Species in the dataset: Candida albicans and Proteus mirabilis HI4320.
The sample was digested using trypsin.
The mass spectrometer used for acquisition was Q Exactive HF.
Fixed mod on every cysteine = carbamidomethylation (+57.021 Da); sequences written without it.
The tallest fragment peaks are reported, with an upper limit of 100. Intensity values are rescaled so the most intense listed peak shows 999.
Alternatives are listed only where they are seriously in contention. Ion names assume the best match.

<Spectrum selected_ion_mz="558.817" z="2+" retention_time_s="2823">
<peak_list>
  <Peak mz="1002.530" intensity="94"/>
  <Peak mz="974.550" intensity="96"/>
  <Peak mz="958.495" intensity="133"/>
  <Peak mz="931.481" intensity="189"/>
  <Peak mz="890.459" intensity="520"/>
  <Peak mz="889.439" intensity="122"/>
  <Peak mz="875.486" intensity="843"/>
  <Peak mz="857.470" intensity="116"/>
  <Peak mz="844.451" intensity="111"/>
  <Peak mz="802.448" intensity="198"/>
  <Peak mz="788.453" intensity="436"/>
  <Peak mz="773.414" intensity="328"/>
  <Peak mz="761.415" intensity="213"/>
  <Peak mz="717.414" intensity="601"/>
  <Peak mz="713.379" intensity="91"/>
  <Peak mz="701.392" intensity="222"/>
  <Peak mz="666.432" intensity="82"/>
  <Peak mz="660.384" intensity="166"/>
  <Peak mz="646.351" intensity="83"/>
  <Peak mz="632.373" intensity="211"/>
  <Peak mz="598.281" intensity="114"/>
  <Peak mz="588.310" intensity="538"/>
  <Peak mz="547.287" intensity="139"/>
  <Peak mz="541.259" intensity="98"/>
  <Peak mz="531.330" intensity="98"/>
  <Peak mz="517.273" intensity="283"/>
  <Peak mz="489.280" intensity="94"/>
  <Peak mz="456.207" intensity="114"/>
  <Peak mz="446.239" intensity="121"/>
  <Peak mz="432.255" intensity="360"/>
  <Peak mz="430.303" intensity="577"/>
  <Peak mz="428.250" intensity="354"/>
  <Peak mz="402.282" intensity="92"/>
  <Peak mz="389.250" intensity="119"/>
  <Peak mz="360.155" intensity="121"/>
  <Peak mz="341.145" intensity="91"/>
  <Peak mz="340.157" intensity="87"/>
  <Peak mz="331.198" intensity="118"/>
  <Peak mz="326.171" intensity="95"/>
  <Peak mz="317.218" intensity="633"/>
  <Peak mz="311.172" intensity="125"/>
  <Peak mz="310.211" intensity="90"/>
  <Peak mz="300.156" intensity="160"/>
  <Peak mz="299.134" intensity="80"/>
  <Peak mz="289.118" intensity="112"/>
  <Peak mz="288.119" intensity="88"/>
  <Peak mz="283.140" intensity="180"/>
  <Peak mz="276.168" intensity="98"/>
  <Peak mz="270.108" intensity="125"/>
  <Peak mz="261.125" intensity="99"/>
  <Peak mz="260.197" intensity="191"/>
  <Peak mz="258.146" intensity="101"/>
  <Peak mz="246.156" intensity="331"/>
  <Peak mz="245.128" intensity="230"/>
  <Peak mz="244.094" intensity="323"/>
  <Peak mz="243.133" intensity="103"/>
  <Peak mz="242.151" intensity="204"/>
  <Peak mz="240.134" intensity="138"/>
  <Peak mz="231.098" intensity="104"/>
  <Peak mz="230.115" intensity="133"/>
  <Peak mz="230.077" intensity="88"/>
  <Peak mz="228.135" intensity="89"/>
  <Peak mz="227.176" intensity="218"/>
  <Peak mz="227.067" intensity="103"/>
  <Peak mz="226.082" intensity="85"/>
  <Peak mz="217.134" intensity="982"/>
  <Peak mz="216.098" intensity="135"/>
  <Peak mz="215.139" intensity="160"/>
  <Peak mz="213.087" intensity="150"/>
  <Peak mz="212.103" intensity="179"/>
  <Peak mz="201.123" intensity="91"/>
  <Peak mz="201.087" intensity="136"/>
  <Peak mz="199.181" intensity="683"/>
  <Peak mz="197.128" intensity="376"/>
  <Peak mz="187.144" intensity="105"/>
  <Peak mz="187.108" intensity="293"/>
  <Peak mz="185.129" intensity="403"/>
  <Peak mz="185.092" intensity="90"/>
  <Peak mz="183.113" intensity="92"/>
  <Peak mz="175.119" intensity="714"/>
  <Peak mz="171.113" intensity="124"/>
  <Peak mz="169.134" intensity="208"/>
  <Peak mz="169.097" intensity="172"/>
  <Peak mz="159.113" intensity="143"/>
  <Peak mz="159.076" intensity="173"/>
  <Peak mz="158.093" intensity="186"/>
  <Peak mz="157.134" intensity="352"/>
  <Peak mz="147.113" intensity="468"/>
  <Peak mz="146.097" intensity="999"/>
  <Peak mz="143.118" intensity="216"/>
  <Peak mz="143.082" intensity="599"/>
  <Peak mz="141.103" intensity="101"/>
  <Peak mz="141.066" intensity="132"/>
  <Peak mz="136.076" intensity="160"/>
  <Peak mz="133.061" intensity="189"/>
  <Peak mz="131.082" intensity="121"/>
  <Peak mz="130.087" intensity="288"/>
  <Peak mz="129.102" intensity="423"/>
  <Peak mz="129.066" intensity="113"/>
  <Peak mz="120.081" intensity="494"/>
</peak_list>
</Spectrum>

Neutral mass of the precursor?
1115.619 Da. Working: subtract the proton mass 1.00728 from the m/z, then multiply by 2.

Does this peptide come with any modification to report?
No reportable modification.

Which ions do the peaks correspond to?
147.113,y1
260.197,y2
317.218,y3
430.303,y4
717.414,y7
788.453,y8
875.486,y9
974.550,y10
143.082,b2
242.151,b3
129.102,y1-H2O
130.087,y1-NH3
857.470,y9-H2O
311.172,b4-H2O
212.103,int. AGT-H2O
216.098,int. SAG
230.115,int. AGT
240.134,int. AVS-H2O
258.146,int. AVS
270.108,int. GTE-H2O
288.119,int. GTE
300.156,int. ELG

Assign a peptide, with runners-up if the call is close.
AAVSAGTELGLK - 99%

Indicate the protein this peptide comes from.
Adenylate kinase (adk, B4F1Q2, Proteus mirabilis), residues 37 to 48.

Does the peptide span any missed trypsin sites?
None present.

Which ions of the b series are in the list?
b2 and b3.